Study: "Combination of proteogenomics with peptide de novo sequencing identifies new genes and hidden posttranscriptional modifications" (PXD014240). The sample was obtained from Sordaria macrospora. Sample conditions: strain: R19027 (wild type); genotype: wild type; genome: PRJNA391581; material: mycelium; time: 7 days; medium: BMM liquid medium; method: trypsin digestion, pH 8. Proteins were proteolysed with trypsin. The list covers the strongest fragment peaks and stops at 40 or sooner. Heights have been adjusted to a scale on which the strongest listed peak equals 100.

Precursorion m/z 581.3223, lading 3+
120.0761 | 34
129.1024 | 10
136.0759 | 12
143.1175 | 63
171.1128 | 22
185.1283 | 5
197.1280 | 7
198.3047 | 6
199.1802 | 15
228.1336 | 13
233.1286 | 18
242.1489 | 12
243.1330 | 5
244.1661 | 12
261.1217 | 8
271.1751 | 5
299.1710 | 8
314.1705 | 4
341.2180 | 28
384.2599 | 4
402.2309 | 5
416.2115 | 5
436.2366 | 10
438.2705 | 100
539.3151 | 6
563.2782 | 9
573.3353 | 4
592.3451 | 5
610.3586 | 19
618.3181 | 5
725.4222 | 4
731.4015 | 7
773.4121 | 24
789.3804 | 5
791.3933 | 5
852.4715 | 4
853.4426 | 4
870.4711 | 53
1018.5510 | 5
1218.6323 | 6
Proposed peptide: GLGALIEAFPYATPPPK - 0.99
Elemental formula: C84H128N18O22 | Calculated monoisotopic mass: 1740.9451 Da | Mass error: +0.0 ppm | Bonds covered: 11 of 16 | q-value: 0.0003 | Species: Sordaria macrospora | Stretches of unproven order: G1-L2, L5-A8, P16-K17
Annotation:
120.0761 | 34 ?
129.1024 | 10 y1-18
136.0759 | 12 immonium Y
143.1175 | 63 a2
171.1128 | 22 b2
185.1283 | 5 internal-AL
197.1280 | 7 ?
198.3047 | 6 ?
199.1802 | 15 ?
228.1336 | 13 b3
233.1286 | 18 internal-PY-28
242.1489 | 12 internal-LGA
243.1330 | 5 internal-IE
244.1661 | 12 y2
261.1217 | 8 internal-PY
271.1751 | 5 a4
299.1710 | 8 b4
314.1705 | 4 internal-IEA
341.2180 | 28 y3
384.2599 | 4 ?
402.2309 | 5 ?
416.2115 | 5 ?
436.2366 | 10 ?
438.2705 | 100 y4
539.3151 | 6 y5
563.2782 | 9 ?
573.3353 | 4 ?
592.3451 | 5 y6-18
610.3586 | 19 y6
618.3181 | 5 ?
725.4222 | 4 b8
731.4015 | 7 ?
773.4121 | 24 y7
789.3804 | 5 ?
791.3933 | 5 ?
852.4715 | 4 ?
853.4426 | 4 y8-17
870.4711 | 53 y8
1018.5510 | 5 ?
1218.6323 | 6 ?